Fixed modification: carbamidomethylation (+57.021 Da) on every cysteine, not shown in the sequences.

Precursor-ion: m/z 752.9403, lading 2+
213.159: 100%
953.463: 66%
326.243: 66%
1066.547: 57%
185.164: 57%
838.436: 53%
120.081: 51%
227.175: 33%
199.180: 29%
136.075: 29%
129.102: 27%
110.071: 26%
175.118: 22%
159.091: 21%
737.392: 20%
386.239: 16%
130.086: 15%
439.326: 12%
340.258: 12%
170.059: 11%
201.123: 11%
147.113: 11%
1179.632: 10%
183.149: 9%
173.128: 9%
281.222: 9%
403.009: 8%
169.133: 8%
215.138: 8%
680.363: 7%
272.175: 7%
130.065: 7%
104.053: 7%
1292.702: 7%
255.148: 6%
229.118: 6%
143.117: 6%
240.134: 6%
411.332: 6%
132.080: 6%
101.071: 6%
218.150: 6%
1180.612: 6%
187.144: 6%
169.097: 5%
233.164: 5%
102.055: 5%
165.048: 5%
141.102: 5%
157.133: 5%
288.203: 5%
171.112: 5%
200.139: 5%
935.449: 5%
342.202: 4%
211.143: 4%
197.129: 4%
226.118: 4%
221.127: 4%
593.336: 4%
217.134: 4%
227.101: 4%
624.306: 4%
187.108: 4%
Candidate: LVLLLDTGSSAFIR, probability 99%
Molecular formula: C69H117N17O20 | Calculated mass: 1503.8661 Da | Precursor error: -0.0 ppm | Share of listed intensity explained: 64% | Bond coverage: 10 of 13 | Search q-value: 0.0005 | From protein: TATA-binding protein-associated factor mot1 (DASC09_050900, A0AAV5QS71)
Labelled peaks: 120.081: imm F; 175.118: y1; 185.164: a2; 199.180: internal LL-CO; 201.123: internal LD-CO; 213.159: b2; 227.175: internal LL; 229.118: internal LD; 288.203: y2; 326.243: b3; 340.258: internal LLL; 342.202: internal LLD; 411.332: a4; 439.326: b4; 593.336: y5; 680.363: y6; 737.392: y7; 838.436: y8; 935.449: y9-H2O; 953.463: y9; 1066.547: y10; 1179.632: y11

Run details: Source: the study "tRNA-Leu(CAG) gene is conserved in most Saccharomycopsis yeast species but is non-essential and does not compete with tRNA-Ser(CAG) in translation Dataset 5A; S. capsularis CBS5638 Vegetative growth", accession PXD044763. Species of origin: Saccharomycopsis capsularis. The enzyme used for digestion was trypsin. Run on Q Exactive. Charge deconvolution was applied to those fragments whose charge was readable.